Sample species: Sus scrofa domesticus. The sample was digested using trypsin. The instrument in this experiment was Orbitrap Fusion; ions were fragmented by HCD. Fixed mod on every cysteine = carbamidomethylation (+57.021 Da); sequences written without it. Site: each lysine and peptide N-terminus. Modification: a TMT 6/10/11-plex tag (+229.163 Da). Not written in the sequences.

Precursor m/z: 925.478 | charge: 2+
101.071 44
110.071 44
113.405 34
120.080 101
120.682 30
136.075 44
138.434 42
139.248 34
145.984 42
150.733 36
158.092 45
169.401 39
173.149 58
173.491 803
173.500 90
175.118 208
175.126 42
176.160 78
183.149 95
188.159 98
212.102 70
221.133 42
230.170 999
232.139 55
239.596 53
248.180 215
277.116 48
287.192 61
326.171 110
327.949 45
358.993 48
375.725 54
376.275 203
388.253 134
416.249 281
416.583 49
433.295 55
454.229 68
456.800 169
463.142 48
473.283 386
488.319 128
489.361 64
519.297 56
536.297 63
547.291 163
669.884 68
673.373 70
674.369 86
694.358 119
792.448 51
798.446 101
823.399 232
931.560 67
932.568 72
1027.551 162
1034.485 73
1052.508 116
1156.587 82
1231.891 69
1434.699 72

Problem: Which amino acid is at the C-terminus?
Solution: Arginine [R].

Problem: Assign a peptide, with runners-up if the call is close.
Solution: WMFETQPLDQLGR
Certainty: 99%

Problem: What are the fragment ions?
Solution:
ion	m/z
imm. Q	101.071
imm. F	120.080
y1-NH3	158.092
y1	175.118
tag ion	230.170
y2	232.139
int. PLD	326.171
a1	388.253
b1	416.249
int. QPLD	454.229
y4	473.283
a2	519.297
b2	547.291
b3	694.358
y7	798.446
b4	823.399
y9	1027.551
b6-H2O	1034.485
b6	1052.508
y10	1156.587
y12	1434.699